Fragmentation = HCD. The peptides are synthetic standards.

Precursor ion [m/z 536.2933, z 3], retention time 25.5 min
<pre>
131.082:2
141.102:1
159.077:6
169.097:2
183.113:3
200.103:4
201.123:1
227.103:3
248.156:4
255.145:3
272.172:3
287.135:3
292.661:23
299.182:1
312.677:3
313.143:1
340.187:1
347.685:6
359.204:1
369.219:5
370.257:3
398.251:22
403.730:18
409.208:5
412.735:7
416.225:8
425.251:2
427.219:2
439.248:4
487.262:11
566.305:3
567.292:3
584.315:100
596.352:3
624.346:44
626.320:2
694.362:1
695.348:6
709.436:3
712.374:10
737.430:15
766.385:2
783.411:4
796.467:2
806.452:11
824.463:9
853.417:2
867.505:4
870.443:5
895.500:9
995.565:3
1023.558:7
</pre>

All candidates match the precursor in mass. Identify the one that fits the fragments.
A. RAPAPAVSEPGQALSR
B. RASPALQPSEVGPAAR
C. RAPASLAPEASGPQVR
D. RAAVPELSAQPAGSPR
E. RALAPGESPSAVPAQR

D, which is RAAVPELSAQPAGSPR.

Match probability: 99%
Fragment matches: 272.172: y2 +PR, 359.204: y3 +S, 416.225: y4 +G, 487.262: y5 +A, 584.315: y6 +P, 292.661: y6(2+), 712.374: y7 +Q, 783.411: y8 +A, 870.443: y9 +S, 299.182: b3 +RAA, 398.251: b4 +V, 248.156: b5(2+) +P, 624.346: b6 +E, 312.677: b6(2+), 737.430: b7 +L, 369.219: b7(2+), 824.463: b8 +S, 412.735: b8(2+), 895.500: b9 +A, 1023.558: b10 +Q, 255.145: y2-17, 200.103: y4-17(2+), 566.305: y6-18, 567.292: y6-17, 694.362: y7-18, 695.348: y7-17, 347.685: y7-18(2+), 766.385: y8-17, 853.417: y9-17, 806.452: b8-18, 403.730: b8-18(2+), 439.248: b9-18(2+), 370.257: a4, 596.352: a6, 709.436: a7, 796.467: a8, 867.505: a9, 995.565: a10, 131.082: int(SA-28), 141.102: int(PA-28), 159.077: int(SA), 169.097: int(PA), 183.113: int(LS-18), 201.123: int(LS), 227.103: int(PE), 287.135: int(SAQ), 340.187: int(PEL), 427.219: int(PELS)